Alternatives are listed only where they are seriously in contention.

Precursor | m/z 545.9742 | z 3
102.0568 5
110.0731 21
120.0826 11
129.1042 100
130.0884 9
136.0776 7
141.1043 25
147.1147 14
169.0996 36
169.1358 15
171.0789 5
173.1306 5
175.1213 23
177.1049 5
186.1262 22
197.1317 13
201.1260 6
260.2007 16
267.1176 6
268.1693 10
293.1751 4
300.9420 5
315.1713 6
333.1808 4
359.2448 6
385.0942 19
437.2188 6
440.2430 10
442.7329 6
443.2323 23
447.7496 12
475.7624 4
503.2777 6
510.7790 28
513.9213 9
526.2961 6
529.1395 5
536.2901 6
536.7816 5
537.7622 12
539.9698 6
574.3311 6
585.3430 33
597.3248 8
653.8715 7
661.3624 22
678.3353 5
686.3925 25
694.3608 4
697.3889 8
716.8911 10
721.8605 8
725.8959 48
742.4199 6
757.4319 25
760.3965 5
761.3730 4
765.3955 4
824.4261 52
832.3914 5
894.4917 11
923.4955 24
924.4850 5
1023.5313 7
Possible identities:
- GKGSLGIEHATPEAIR, probability 99%
Chemical formula: C70H118N22O23
From protein: Ribonuclease M5 (rnmV, A0AAW9JRD6)
Protein positions: 90-105
Species: Carnobacterium maltaromaticum
Stretches of unproven order: G1-K2, G6-I7, P12-E13, A14-I15
Marked peaks:
102.06  imm(E)
110.07  imm(H)
169.10  b2-NH3
175.12  y1
186.13  b2
293.18  y5++
315.17  int GSLG
359.24  y3
437.22  int GIEH
440.24  b9++
447.75  y8++
475.76  b10++
539.97  parent-H2O+++
585.34  y5
597.32  y11++
653.87  y12++
686.39  y6
697.39  y13++
716.89  y14-H2O++
725.90  y14++
742.42  b8
757.43  y7
894.49  y8
1023.53  y9

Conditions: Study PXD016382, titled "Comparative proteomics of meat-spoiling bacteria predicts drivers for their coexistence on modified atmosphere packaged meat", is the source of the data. Conditions of this sample: material: bacterial cells; medium: meat simulation medium; time: exponential growth phase. Enzymatic digestion was performed using trypsin. MS2 spectra: HCD, acquired on Q Exactive HF-X.